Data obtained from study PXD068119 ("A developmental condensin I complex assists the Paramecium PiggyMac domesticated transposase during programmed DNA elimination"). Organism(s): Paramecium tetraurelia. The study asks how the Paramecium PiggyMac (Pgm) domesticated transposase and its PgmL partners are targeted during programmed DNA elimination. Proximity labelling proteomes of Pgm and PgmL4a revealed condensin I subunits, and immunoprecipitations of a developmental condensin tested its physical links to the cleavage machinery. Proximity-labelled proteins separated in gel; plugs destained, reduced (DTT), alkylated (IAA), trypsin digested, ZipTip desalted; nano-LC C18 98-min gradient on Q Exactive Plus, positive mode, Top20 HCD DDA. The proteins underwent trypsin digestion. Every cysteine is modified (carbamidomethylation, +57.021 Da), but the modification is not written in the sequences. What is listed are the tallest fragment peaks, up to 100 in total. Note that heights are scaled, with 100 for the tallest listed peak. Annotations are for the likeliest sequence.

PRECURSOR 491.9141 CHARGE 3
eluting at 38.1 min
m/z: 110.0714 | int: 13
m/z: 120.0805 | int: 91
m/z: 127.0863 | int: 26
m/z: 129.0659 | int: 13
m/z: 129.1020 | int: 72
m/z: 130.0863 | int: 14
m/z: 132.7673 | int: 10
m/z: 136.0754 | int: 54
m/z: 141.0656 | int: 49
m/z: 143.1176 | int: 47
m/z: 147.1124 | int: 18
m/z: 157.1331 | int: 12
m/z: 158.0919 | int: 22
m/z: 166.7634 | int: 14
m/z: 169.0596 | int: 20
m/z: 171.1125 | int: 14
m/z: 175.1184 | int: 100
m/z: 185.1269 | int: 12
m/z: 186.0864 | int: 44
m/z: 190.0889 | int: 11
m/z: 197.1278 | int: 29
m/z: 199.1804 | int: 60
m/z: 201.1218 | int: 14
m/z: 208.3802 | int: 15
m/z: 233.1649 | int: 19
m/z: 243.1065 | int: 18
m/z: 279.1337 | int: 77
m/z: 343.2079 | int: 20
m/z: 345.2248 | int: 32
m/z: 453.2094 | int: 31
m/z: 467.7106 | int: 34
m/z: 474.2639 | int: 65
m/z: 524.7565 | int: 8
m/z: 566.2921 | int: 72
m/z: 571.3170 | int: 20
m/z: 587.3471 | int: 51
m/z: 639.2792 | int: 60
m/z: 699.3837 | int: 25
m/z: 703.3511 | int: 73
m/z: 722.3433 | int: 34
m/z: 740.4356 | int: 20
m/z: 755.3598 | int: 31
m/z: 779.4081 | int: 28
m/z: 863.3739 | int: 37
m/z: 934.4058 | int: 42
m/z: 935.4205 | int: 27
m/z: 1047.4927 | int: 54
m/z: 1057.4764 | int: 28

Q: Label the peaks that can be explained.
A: 110.0714 -> Imm-H, 136.0754 -> Imm-Y, 158.0919 -> a2+, 169.0596 -> b2-NH3+, 175.1184 -> y1+, 186.0864 -> b2+, 453.2094 -> y3+, 467.7106 -> y7++, 566.2921 -> y4+, 703.3511 -> y5+, 863.3739 -> y6+, 934.4058 -> y7+, 1047.4927 -> y8+

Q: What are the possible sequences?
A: ANQLLACHLYDR
Conf.: 99%
Also possible: none

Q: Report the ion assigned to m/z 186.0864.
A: The ion b2+ gives the peak at m/z 186.0864; it corresponds to the first 2 residues (AN), charge 1+.

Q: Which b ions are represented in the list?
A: b2.